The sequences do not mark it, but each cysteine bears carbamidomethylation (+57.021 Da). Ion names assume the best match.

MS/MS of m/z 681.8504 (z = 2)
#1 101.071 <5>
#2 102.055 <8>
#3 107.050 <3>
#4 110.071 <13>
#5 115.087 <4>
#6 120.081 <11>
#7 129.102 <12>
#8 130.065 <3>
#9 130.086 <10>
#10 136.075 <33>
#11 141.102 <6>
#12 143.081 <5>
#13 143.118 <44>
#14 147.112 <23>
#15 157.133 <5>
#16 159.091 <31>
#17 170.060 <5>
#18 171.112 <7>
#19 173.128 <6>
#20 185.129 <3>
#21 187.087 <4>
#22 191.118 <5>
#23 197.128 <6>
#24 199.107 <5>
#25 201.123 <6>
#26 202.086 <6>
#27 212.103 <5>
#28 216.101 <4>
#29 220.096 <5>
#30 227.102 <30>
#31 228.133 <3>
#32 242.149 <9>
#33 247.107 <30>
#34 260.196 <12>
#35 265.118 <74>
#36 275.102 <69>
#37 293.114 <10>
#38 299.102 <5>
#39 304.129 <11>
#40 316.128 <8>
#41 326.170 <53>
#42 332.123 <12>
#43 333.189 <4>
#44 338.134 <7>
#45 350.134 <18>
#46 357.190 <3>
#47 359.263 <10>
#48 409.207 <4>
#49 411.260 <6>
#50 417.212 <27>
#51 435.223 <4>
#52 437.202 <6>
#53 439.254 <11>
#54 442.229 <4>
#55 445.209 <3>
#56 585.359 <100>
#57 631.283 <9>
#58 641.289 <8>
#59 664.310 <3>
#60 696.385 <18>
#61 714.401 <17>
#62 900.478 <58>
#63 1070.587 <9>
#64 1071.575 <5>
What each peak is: y1 +K 147.112, y2 +I 260.196, y3 +V 359.263, y5 +PE 585.359, y6 +E 714.401, y7 +W 900.478, y9 +GI 1070.587, b2 +EY 293.114, b3 +G 350.134, y1-18 129.102, y1-17 130.086, y6-18 696.385, y7-17^2 442.229, b2-18 275.102, b3-18 332.123, b4-18 445.209, b5-18 631.283, a1 102.055, a2 265.118, int. GI-28 143.118, int. GI 171.112, int. EP-28 199.107, int. EP 227.102, int. WE 316.128, int. PEV 326.170, int. GIW 357.190, int. PEVI 439.254, immonium Y 136.075, immonium W 159.091
Best match: EYGIWEPEVIK
Match confidence: 99%
Modified residues: none
Formula: C65H95N13O19
Theoretical neutral mass: 1361.6867 Da
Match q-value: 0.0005
Neutral mass: 1361.686 Da
Order not fixed by the main ion series: E1-Y2, P7-E8

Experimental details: Species of origin: Saccharomycopsis capsularis. The peptides result from digestion with trypsin. Acquisition instrument: Q Exactive. Multiply charged fragments may be listed at their singly charged m/z, since the data were charge-deconvoluted.